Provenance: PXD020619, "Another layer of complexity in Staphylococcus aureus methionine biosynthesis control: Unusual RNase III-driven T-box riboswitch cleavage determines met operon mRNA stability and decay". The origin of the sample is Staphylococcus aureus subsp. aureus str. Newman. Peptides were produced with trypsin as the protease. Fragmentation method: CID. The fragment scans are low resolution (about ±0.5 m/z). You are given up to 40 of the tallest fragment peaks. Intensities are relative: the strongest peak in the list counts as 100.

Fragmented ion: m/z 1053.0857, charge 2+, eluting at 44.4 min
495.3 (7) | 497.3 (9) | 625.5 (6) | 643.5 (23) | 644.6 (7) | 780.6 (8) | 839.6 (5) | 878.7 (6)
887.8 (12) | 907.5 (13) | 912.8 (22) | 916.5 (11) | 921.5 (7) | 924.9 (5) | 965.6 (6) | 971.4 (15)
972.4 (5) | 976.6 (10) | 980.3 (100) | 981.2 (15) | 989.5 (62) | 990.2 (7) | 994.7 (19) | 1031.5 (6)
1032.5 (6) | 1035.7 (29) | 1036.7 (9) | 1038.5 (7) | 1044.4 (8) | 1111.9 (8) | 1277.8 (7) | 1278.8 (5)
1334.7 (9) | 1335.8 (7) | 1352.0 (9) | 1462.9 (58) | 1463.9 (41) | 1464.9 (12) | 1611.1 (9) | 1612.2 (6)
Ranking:
#1 APIGRPSPMSPWGKPTLGKK, probability 99%
PTMs: none
Monoisotopic mass: 2104.1616 Da
Mass error: -2.2 ppm
Cleavages seen: 11 of 19
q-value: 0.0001
Protein: Large ribosomal subunit protein uL2 (rplB, A6QJ89)
Protein's organism: Staphylococcus aureus
Measured neutral mass: 2104.157 Da
Ions assigned:
m/z 495.3: b5
m/z 625.5: y6-H2O
m/z 643.5: y6
m/z 644.6: y6 iso1
m/z 780.6: b15²⁺
m/z 887.8: b17²⁺
m/z 907.5: b9
m/z 912.8: y17²⁺
m/z 916.5: b18²⁺
m/z 976.6: b10-H2O
m/z 980.3: b19²⁺
m/z 994.7: b10
m/z 1044.4: precursor-H2O²⁺
m/z 1111.9: y10
m/z 1277.8: b12
m/z 1278.8: b12 iso1
m/z 1334.7: b13
m/z 1335.8: b13 iso1
m/z 1462.9: b14
m/z 1463.9: b14 iso1
m/z 1611.1: y15
m/z 1612.2: y15 iso1